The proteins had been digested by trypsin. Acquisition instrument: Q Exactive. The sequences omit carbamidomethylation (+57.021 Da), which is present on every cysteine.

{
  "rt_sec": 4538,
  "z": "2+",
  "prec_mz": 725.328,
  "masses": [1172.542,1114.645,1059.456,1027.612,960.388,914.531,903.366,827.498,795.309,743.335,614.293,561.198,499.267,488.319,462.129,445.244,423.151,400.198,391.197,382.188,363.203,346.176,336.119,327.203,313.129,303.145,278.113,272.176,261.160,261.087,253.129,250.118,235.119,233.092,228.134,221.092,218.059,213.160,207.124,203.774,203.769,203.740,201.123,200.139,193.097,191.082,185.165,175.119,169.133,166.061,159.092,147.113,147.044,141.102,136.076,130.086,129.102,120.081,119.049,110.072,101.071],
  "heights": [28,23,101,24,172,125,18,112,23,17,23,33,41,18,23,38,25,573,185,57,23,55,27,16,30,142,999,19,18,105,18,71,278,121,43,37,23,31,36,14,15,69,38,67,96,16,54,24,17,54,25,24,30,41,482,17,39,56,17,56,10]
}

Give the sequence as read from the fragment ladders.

The neutral mass calculated from the precursor m/z 725.328 and charge 2+ is 1448.641 Da.

y-ion ladder, read starting at the C-terminus, from H2O plus a proton (19.018):
y2 303.145: +284.127 = a gap, perhaps F + H
y3 400.198: +97.053 = P
y4 499.267: +99.069 = V
y5 614.293: +115.026 = D
y6 743.335: +129.042 = E
y7 903.366: +160.031 = C(+57.02)
y8 960.388: +57.022 = G
y9 1059.456: +99.068 = V
y10 1172.542: +113.086 = L/I
Interval from the last y ion to the full peptide (MH+): 277.11 = a gap, perhaps N + Y

b ions in order from the N-terminus, measured from a proton (1.007):
b2 278.113: +277.106 = a gap, perhaps N + Y
b3 391.197: +113.084 = L/I

That gives (277.106 Da)LVGCEDVP(284.127 Da); these steps do not settle the rest. L = Leu or Ile.

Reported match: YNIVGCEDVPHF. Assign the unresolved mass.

YN accounts for the 277.106 gap (calc. 277.106).
HF accounts for the 284.127 gap (calc. 284.127).
Total: 1448.639 Da calculated, 1448.641 Da from the precursor.

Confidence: almost certain
Labelled peaks: 110.072 (immonium H), 120.081 (immonium F), 136.076 (immonium Y), 185.165 (IV-CO internal), 200.139 (NI-CO internal), 207.124 (PH-CO internal), 213.160 (IV internal), 218.059 (GC internal), 228.134 (NI internal), 235.119 (PH internal), 250.118 (a2), 261.087 (b2-NH3), 278.113 (b2), 303.145 (y2), 327.203 (NIV internal), 363.203 (a3), 382.188 (y3-H2O), 391.197 (b3), 400.198 (y3), 462.129 (GCED internal), 499.267 (y4), 614.293 (y5), 743.335 (y6), 903.366 (y7), 960.388 (y8), 1059.456 (y9), 1172.542 (y10)